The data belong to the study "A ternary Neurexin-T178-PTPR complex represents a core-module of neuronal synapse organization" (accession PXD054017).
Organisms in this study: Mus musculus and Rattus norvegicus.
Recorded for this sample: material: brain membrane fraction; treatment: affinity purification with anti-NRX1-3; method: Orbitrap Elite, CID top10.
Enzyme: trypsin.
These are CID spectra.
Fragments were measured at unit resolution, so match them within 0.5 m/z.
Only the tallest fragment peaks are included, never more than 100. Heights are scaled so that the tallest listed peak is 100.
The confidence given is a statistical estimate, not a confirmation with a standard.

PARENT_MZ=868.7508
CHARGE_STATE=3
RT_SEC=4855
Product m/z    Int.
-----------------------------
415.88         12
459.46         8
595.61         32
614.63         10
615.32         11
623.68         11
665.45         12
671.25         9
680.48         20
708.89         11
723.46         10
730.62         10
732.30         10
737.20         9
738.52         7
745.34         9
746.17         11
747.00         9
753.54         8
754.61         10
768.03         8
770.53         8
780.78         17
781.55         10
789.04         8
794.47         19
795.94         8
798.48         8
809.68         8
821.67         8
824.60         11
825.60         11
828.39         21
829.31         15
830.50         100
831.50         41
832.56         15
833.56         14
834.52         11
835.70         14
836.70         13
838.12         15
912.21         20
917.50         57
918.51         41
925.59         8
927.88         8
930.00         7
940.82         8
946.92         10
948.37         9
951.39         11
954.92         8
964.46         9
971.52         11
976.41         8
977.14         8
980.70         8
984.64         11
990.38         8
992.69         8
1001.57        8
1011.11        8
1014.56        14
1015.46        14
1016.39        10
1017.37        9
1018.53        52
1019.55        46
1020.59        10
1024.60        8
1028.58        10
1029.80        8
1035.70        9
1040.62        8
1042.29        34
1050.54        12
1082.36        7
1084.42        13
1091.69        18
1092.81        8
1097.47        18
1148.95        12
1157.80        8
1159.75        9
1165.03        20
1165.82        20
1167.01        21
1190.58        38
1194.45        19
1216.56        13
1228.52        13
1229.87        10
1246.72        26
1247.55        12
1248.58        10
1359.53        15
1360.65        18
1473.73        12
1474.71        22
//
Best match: IC(cam)FDEYWTMIGGITSPM(ox)ANLIR
How sure: 99%
Other candidates: none in contention
PTMs: carbamidomethylation on C2 and oxidation on M17
Elemental formula: C116H178N28O34S3
Cleavages seen: 9 of 21
Order not fixed by the main ion series: I1-Y6, M9-I10, P16-R22
Matched peaks: y(7)²⁺ (415.88), y(8)²⁺ (459.46), b(11)²⁺ (708.89), y(14)²⁺ (745.34), y(15)²⁺ (795.94), b(6) (828.39), y(7) (830.50), y(7) M+1 (831.50), y(8) (917.50), y(8) M+1 (918.51), y(9) (1018.53), b(8)-H2O (1097.47), b(9)-H2O (1228.52), b(10) (1359.53), b(12) (1473.73)